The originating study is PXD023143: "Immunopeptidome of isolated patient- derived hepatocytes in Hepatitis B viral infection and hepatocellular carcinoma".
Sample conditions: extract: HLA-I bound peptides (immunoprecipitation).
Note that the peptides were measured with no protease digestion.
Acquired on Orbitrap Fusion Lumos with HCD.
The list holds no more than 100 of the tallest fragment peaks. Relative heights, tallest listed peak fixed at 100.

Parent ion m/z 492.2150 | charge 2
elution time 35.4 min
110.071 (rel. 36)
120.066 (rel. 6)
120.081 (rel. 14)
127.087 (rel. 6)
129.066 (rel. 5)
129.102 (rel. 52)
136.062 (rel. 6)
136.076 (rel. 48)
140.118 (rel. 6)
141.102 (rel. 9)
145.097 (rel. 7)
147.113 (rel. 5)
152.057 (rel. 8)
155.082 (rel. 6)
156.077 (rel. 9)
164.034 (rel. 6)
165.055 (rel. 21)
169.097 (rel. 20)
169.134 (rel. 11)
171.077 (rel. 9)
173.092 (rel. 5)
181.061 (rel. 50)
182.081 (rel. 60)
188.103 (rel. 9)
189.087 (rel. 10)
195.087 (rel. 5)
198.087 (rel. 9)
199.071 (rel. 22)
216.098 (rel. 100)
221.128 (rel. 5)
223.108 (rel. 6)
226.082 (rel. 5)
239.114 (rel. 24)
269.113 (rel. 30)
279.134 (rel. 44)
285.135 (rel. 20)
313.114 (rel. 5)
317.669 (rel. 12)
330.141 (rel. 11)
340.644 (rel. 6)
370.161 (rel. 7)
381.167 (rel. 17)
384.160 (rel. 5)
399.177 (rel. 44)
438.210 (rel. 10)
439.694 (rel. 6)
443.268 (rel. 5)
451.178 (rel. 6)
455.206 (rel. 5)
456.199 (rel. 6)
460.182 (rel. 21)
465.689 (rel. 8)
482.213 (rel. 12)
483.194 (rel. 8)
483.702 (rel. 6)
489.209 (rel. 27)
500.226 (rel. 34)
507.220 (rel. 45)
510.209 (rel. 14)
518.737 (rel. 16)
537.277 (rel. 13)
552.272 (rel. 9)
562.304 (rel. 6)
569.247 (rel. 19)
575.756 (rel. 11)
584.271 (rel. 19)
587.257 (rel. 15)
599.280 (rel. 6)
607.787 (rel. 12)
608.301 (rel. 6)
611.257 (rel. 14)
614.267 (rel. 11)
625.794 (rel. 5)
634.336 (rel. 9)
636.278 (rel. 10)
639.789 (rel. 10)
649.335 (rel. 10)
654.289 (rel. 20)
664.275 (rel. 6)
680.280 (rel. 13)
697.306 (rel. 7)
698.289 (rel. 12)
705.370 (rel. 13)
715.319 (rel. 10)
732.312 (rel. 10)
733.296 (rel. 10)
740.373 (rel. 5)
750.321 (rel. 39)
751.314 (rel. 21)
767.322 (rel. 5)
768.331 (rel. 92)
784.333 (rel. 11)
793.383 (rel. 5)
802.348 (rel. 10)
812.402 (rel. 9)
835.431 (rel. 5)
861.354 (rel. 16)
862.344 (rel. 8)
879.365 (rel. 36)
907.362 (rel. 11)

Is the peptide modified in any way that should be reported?
No.

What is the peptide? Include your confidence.
SQNFHTSY
Confidence: very high

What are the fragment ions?
y1 +Y 182.081; y2 +S 269.113; y3 +T 370.161; y4 +H 507.220; y5 +F 654.289; y6 +N 768.331; b2 +SQ 216.098; b3 +N 330.141; b5 +FH 614.267; b6 +T 715.319; b7 +S 802.348; y4-H2O 489.209; y5-H2O 636.278; y6-H2O 750.321; y7-NH3 879.365; y7-H2O^2 439.694; b2-H2O 198.087; b2-NH3 199.071; b3-NH3 313.114; b4-NH3 460.182; b6-H2O 697.306; b6-NH3 698.289; b7-H2O 784.333; a2 188.103; parent-NH3^2 483.702; internal TS-H2O 171.077; internal TS 189.087; internal HT 239.114; internal FH 285.135; internal NFH 399.177; internal NFHT 500.226; immonium H 110.071; immonium F 120.081; immonium Y 136.076